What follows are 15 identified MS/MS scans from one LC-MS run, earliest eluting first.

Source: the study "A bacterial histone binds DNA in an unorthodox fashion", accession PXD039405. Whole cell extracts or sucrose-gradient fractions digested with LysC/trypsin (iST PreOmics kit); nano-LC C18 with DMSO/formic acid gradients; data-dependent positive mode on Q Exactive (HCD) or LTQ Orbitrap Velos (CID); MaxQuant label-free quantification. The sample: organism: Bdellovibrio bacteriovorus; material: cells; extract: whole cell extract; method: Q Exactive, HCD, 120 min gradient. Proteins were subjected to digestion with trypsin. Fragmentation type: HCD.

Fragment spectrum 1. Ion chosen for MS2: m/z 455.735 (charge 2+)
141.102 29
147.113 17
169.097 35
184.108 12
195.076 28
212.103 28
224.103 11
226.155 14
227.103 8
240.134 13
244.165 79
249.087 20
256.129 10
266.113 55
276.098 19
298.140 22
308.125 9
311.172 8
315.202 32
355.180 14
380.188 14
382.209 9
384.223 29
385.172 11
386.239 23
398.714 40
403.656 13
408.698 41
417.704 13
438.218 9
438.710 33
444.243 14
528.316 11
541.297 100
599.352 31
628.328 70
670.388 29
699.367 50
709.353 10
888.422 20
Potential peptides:
1. NPASPEAPK, probability 0.99
Elemental formula: C39H63N11O14; Calculated mass: 909.4556 Da; Stretches of unproven order: none
Marked peaks: internal-PA-CO (141.102); y1 (147.113); internal-PA (169.097); a2 (184.108); b2-NH3 (195.076); b2 (212.103); y2-H2O (226.155); internal-PE (227.103); y2 (244.165); internal-PAS (256.129); b3-NH3 (266.113); internal-PEA (298.140); y3 (315.202); internal-ASPE (385.172); y8^2+ (398.714); y4 (444.243); y5 (541.297); y6 (628.328); y7 (699.367)

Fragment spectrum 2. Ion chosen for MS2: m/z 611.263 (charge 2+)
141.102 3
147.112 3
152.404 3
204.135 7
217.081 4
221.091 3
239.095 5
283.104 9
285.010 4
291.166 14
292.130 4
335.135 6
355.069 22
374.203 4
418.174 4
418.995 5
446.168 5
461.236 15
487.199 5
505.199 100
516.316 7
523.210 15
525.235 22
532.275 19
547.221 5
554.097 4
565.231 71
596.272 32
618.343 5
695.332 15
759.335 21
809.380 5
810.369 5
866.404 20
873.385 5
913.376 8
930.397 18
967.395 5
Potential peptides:
1. GAYGNYASM(+15.99)SGK, probability 0.99
Elemental formula: C51H76N14O19S; Calculated mass: 1220.5132 Da; Stretches of unproven order: G1-Y3, S8-M9
Marked peaks: y1 (147.112); y2 (204.135); y3 (291.166); b3 (292.130); internal-YGN (335.135); y4-CH4SO (374.203); b5-NH3 (446.168); y5-CH4SO (461.236); y5 (525.235); y6-CH4SO (532.275); y6 (596.272); y7-CH4SO (695.332); y7 (759.335); y8-CH4SO (809.380); y9-CH4SO (866.404); y8 (873.385); y9-NH3 (913.376); y9 (930.397)

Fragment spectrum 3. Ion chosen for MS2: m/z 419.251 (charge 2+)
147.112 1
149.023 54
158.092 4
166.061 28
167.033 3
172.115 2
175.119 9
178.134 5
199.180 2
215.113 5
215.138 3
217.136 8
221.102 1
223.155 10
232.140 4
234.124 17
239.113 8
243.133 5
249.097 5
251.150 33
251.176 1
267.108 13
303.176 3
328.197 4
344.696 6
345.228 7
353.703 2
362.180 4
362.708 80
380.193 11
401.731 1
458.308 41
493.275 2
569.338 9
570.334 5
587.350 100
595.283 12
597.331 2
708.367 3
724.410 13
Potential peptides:
1. IHELIGR, probability 0.99
Elemental formula: C37H64N12O10; Calculated mass: 836.4868 Da; Stretches of unproven order: none
Marked peaks: y1-NH3 (158.092); y1 (175.119); y2-NH3 (215.113); internal-EL-CO (215.138); a2 (223.155); y2 (232.140); internal-HE-CO (239.113); internal-EL (243.133); internal-HE-H2O (249.097); b2 (251.150); internal-HE (267.108); y3-NH3 (328.197); y3 (345.228); y6-H2O^2+ (353.703); b3-H2O (362.180); y6^2+ (362.708); b3 (380.193); y4 (458.308); b4 (493.275); y5-H2O (569.338); y5 (587.350); y6 (724.410)

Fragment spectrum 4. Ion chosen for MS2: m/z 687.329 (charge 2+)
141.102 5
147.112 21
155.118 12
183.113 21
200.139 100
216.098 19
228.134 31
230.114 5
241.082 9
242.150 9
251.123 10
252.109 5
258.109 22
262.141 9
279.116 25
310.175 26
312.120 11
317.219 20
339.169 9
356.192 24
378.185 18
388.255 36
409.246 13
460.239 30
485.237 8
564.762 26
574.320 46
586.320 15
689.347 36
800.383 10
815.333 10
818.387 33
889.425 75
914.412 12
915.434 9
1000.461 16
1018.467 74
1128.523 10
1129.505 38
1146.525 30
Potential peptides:
1. NLQEAEDGEAGLK, probability 0.99
Elemental formula: C56H92N16O24; Calculated mass: 1372.6470 Da; Stretches of unproven order: N1-L2, G8-E9, G11-L12
Marked peaks: y1 (147.112); a2 (200.139); b2 (228.134); internal-QE-CO (230.114); internal-LQ (242.150); internal-QE (258.109); y3 (317.219); b3-NH3 (339.169); b3 (356.192); y4 (388.255); b4 (485.237); y11-H2O^2+ (564.762); y6 (574.320); y7 (689.347); y8-H2O (800.383); y8 (818.387); y9 (889.425); y10-H2O (1000.461); y10 (1018.467); y11-H2O (1128.523); y11-NH3 (1129.505); y11 (1146.525)

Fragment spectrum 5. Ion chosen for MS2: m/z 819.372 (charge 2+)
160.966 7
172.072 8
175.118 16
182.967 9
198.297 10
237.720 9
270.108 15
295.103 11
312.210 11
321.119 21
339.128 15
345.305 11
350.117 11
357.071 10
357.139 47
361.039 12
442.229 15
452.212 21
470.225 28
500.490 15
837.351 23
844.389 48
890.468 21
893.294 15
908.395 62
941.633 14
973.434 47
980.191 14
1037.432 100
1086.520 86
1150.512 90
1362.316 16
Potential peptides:
1. EGTSIIEAM(+15.99)QQSGDR, probability 0.90
Elemental formula: C64H108N20O28S; Calculated mass: 1636.7363 Da; Stretches of unproven order: E1-I5, M9-D14
Marked peaks: y1 (175.118); b3-H2O (270.108); b4-H2O (357.139); b5-H2O (470.225); y7 (837.351); y8-CH4SO (844.389); y8 (908.395); y9-CH4SO (973.434); y9 (1037.432); y10-CH4SO (1086.520); y10 (1150.512)

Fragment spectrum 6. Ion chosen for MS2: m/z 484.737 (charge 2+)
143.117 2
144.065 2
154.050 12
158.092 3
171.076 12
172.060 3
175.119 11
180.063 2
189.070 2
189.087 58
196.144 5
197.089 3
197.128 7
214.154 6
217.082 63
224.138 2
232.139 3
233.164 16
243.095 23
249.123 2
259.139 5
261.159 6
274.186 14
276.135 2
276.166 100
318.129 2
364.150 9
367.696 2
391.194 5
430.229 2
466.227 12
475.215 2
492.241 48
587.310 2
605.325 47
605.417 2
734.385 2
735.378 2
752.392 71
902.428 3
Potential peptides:
1. SEFLTDTR, probability 0.99
Elemental formula: C41H65N11O16; Calculated mass: 967.4611 Da; Stretches of unproven order: S1-E2
Marked peaks: y1-NH3 (158.092); y1 (175.119); a2 (189.087); b2 (217.082); internal-FL-CO (233.164); y2-NH3 (259.139); internal-FL (261.159); y2 (276.166); internal-TDT (318.129); b3 (364.150); y6-H2O^2+ (367.696); y3 (391.194); y4-NH3 (475.215); y4 (492.241); y5-H2O (587.310); y5 (605.325); y6-H2O (734.385); y6 (752.392)

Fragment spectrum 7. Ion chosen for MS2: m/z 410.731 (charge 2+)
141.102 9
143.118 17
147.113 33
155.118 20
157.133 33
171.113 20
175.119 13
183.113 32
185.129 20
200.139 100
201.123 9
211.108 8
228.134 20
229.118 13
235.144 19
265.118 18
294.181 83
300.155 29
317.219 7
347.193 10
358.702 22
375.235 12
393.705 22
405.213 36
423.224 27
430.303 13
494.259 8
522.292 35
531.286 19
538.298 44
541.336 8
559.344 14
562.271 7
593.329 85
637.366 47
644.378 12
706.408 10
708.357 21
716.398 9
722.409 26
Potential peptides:
1. NLAVEFK, probability 0.99
Elemental formula: C38H61N9O11; Calculated mass: 819.4491 Da; Stretches of unproven order: none
Marked peaks: internal-AV-CO (143.118); y1 (147.113); internal-LA-CO (157.133); internal-AV (171.113); internal-LA (185.129); a2 (200.139); internal-VE-CO (201.123); b2-NH3 (211.108); b2 (228.134); internal-VE (229.118); y2 (294.181); internal-AVE (300.155); y3-H2O (405.213); y3 (423.224); y4 (522.292); y5 (593.329); y6 (706.408)
Probable co-eluting peptide: VYELGIK (2+), giving y3 (317.219); y4 (430.303); y5 (559.344); y6 (722.409)

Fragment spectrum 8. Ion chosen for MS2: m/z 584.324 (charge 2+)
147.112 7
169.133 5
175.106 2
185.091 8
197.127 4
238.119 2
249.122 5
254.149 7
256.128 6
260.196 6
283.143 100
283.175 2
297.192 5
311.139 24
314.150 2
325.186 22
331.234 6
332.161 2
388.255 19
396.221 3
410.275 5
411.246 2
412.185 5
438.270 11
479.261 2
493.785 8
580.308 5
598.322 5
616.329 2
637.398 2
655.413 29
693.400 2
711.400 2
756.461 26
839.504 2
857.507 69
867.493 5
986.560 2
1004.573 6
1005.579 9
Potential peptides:
1. YFTTAPVGAIK, probability 0.99
Elemental formula: C56H86N12O15; Calculated mass: 1166.6336 Da; Stretches of unproven order: A5-V7
Marked peaks: y1 (147.112); internal-PV-CO (169.133); internal-PV (197.127); internal-FT (249.122); internal-PVG (254.149); y2 (260.196); a2 (283.143); b2 (311.139); internal-APVG (325.186); y3 (331.234); y4 (388.255); b3 (412.185); internal-PVGAI (438.270); y10-H2O^2+ (493.785); y7 (655.413); y8 (756.461); y9-H2O (839.504); y9 (857.507); y10-H2O (986.560); y10 (1004.573)

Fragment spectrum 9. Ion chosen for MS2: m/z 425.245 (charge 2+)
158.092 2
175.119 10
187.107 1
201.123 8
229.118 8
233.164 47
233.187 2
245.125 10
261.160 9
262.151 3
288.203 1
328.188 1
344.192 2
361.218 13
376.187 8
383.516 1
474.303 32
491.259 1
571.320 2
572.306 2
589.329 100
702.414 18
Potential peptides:
1. FLDIVSR, probability 0.99
Elemental formula: C39H64N10O11; Calculated mass: 848.4756 Da; Stretches of unproven order: none
Marked peaks: y1-NH3 (158.092); y1 (175.119); internal-VS (187.107); internal-LD-CO (201.123); internal-LD (229.118); a2 (233.164); y2-NH3 (245.125); b2 (261.160); y2 (262.151); internal-DIV (328.188); y3-NH3 (344.192); y3 (361.218); b3 (376.187); y4 (474.303); y5-H2O (571.320); y5-NH3 (572.306); y5 (589.329); y6 (702.414)

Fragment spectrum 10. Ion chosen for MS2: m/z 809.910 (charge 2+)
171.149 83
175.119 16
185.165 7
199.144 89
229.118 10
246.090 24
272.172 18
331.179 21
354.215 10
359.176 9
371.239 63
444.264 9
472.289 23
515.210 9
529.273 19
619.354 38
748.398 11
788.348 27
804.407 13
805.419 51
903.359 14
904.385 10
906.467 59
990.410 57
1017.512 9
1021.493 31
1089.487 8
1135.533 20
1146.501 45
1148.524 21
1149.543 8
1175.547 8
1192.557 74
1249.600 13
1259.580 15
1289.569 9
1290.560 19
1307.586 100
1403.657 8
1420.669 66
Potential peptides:
1. VVIDGNDTGEFTPVR, probability 0.99
Elemental formula: C70H111N19O25; Calculated mass: 1617.7999 Da; Stretches of unproven order: P13-V14
Marked peaks: a2 (171.149); y1 (175.119); b2 (199.144); internal-ID (229.118); y3-NH3 (354.215); y3 (371.239); y4 (472.289); y5 (619.354); y6 (748.398); y7 (805.419); y8 (906.467); y9 (1021.493); y10 (1135.533); y11 (1192.557); y12-H2O (1289.569); y12-NH3 (1290.560); y12 (1307.586); y13 (1420.669)

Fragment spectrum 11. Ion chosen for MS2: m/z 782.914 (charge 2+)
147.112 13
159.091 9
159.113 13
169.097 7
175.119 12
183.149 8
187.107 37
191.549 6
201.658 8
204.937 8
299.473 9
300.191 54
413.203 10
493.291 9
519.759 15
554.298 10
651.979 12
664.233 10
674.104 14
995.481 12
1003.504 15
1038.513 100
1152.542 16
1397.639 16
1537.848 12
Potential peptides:
1. SVILNPDQYSSLTK, probability 0.90
Elemental formula: C69H113N17O24; Calculated mass: 1563.8144 Da; Stretches of unproven order: S1-V2, P6-T13
Marked peaks: y1 (147.112); a2 (159.113); b2-H2O (169.097); b2 (187.107); b3 (300.191); y9^2+ (519.759); y9 (1038.513); y10 (1152.542)

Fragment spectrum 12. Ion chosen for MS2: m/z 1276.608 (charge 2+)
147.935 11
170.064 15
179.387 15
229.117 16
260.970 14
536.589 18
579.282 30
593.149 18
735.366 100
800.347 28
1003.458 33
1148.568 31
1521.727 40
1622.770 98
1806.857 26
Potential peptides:
1. DLSSNTQALTGTNTGGAIDGVSTTDR, probability 0.90
Elemental formula: C101H170N32O45; Calculated mass: 2551.1998 Da; Stretches of unproven order: D1-L2, S3-Q7, A8-L9, G11-T14, G15-D19, G20-V21, S22-R26
Marked peaks: b2 (229.117); y5 (579.282); y7 (735.366); b8-NH3 (800.347); y12 (1148.568); y16 (1521.727); y17 (1622.770); y19 (1806.857)

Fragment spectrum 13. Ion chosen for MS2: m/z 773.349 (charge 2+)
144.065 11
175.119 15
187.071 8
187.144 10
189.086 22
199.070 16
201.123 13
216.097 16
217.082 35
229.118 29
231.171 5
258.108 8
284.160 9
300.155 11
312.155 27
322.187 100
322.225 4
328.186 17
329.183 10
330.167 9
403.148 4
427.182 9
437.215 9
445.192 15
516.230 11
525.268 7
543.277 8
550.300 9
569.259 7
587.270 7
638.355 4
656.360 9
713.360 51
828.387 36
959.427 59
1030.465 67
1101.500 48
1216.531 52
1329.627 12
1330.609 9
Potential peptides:
1. DTLDAAMDYLDFR, probability 0.99
Elemental formula: C67H100N16O24S; Calculated mass: 1544.6817 Da; Stretches of unproven order: D1-T2
Marked peaks: y1 (175.119); internal-DA (187.071); a2 (189.086); b2-H2O (199.070); internal-LD-CO (201.123); b2 (217.082); internal-LD (229.118); internal-DAA (258.108); internal-LDA (300.155); b3-H2O (312.155); y2 (322.187); b3 (330.167); b4-H2O (427.182); y3 (437.215); b4 (445.192); b5 (516.230); y4 (550.300); b6-H2O (569.259); b6 (587.270); y5 (713.360); y6 (828.387); y7 (959.427); y8 (1030.465); y9 (1101.500); y10 (1216.531)

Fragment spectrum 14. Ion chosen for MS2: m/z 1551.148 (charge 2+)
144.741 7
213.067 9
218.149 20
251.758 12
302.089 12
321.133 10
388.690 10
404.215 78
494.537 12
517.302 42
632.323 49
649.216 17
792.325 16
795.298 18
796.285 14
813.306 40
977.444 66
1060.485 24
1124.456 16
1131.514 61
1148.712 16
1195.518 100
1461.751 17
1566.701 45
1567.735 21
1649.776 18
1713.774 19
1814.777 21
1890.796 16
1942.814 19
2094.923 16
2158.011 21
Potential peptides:
1. DDTGYNFMSQETFEQIAM(+15.99)SEEDLGEAK, probability 0.90
Elemental formula: C130H193N31O53S2; Calculated mass: 3100.2801 Da; Stretches of unproven order: D1-F7, M8-I16, A17-M18, S19-E21, G24-E25, A26-K27
Marked peaks: y2 (218.149); y4 (404.215); y5 (517.302); y6 (632.323); b6-NH3 (649.216); b7-H2O (795.298); b7-NH3 (796.285); b7 (813.306); y9 (977.444); y10-CH4SO (1060.485); y11-CH4SO (1131.514); y11 (1195.518)

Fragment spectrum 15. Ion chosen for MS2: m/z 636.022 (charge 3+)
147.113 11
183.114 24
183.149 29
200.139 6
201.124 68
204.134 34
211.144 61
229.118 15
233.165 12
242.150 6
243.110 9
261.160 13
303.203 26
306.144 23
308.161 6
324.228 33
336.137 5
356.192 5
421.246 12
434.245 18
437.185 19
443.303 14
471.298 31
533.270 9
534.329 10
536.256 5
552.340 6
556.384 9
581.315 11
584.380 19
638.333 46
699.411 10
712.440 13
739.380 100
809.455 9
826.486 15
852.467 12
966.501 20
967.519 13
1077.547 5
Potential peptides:
1. EVPLIFLQNITGFMVGK, probability 0.99
Elemental formula: C90H144N20O23S; Calculated mass: 1905.0434 Da; Stretches of unproven order: E1-V2, P3-I5, L7-Q8
Marked peaks: y1 (147.113); internal-PL-CO (183.149); a2 (201.124); y2 (204.134); internal-PL (211.144); b2 (229.118); internal-IF-CO (233.165); internal-LQ (242.150); internal-QN (243.110); internal-IF (261.160); y3 (303.203); internal-TGF (306.144); b3-H2O (308.161); internal-PLI (324.228); internal-GFM (336.137); internal-LQN (356.192); b4-H2O (421.246); y4 (434.245); internal-TGFM (437.185); internal-PLIF (471.298); b5-H2O (534.329); b5 (552.340); y5 (581.315); internal-PLIFL (584.380); y6 (638.333); b6 (699.411); internal-PLIFLQ (712.440); y7 (739.380); y8 (852.467); y9 (966.501); y10-NH3 (1077.547)